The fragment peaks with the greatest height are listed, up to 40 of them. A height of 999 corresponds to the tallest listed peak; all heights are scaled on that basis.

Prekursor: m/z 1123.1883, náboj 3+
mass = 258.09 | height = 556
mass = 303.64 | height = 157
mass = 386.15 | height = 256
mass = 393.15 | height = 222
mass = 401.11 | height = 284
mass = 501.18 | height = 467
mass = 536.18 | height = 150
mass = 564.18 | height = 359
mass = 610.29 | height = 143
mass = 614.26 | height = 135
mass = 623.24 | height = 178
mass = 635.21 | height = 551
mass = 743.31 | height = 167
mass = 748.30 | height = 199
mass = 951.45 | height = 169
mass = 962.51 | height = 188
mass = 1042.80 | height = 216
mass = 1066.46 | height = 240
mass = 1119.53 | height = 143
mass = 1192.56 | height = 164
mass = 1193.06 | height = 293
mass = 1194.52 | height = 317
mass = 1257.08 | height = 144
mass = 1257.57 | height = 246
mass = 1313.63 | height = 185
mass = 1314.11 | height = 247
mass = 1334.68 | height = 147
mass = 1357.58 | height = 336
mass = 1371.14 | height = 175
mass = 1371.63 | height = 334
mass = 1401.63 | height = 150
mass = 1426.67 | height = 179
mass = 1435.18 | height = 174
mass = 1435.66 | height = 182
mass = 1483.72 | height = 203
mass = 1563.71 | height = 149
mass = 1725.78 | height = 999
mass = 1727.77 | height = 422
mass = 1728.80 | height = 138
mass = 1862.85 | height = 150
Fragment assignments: none
Candidate: no peptide assigned

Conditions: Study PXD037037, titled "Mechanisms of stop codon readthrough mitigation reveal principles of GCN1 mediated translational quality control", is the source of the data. Organisms in this study: Caenorhabditis elegans and Homo sapiens. Cleavage enzyme: trypsin. Run on Q Exactive HF, fragmented with HCD.